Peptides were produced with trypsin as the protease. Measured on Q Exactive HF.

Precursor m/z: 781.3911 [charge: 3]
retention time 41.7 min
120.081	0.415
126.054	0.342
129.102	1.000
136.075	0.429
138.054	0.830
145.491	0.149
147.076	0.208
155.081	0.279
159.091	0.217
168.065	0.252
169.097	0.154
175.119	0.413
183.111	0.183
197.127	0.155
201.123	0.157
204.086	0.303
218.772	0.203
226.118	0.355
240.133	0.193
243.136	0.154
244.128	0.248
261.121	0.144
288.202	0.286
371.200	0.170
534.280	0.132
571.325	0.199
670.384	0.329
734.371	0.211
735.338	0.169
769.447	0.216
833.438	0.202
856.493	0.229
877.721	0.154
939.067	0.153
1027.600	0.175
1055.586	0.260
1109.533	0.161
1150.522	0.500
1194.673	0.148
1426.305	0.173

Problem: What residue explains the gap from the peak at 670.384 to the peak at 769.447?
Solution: Between the peaks lies a gap of 99.063, matching valine (V), for which the residue mass is 99.068.

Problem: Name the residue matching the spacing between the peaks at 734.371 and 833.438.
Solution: Observed difference: 99.067. Matching residue: valine (V). Residue mass: 99.068.

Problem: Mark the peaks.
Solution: 1150.52 [y10] | 120.08 [b2-17(2+)] | 175.12 [y1] | 670.38 [b6] | 288.20 [y2] | 1055.59 [b10] | 856.49 [b8] | 769.45 [b7] | 734.37 [y6] | 833.44 [y7] | 571.33 [b5] | 371.20 [b3] | 735.34 [y13-17(2+)]

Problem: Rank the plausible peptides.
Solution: RVDTVVVSAQHSDDVSTEELR (confident)

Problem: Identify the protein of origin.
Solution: S-adenosylmethionine synthase (Aud_008493, A0A8H3NW14, Aspergillus udagawae), residues 191 to 211; number of other genes with the same peptide: 3.

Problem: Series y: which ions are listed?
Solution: y1, y2, y6, y7 and y10.

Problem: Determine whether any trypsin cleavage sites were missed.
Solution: 1, C-terminal to R1.

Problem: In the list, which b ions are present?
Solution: b3, b5, b6, b7, b8 and b10.